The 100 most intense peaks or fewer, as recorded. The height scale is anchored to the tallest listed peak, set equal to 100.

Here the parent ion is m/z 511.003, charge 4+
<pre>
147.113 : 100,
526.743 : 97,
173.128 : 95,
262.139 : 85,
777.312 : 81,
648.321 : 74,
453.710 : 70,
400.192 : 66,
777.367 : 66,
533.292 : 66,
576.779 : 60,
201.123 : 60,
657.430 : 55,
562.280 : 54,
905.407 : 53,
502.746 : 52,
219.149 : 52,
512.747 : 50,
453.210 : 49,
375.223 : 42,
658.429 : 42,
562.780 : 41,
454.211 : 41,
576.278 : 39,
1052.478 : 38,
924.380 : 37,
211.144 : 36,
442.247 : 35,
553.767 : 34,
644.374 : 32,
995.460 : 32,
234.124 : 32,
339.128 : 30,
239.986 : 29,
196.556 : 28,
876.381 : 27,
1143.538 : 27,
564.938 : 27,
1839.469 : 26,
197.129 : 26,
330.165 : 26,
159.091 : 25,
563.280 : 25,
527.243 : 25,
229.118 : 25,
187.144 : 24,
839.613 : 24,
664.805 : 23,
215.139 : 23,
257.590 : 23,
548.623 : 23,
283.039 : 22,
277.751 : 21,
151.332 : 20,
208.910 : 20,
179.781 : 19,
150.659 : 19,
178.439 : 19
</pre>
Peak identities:
147.11  y1 +K
262.14  y2 +D
375.22  y3 +L
533.29  y5 +GT
648.32  y6 +D
777.37  y7 +E
905.41  b8
453.21  b8 2+
1052.48  b9 +F
526.74  b9 2+
576.28  b10 2+ +V
330.17  TLD internal
400.19  DGRA internal
527.24  b9 2+ M+1
Sequence: KFDDGRADFVLEDGTLDK
Reliability: almost certain
Mods: none | Calculated monoisotopic mass: 2039.9800 Da | Explained intensity: 35% | Cleavages seen: 9 of 17 | Protein: Protein disulfide-isomerase (LOC115582785, A0A671XCS0) | Residues: 244-261 | Species: Sparus aurata | Observed mass: 2039.983 Da | Stretches of unproven order: K1-D8, G14-T15

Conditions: Organism: Sparus aurata. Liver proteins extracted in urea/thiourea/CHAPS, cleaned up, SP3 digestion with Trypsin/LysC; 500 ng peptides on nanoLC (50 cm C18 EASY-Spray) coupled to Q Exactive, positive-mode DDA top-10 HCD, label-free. Recorded for this sample: material: liver; trial: overcrowding; time: 54 days. Proteins were subjected to digestion with trypsin. Spectra from Q Exactive.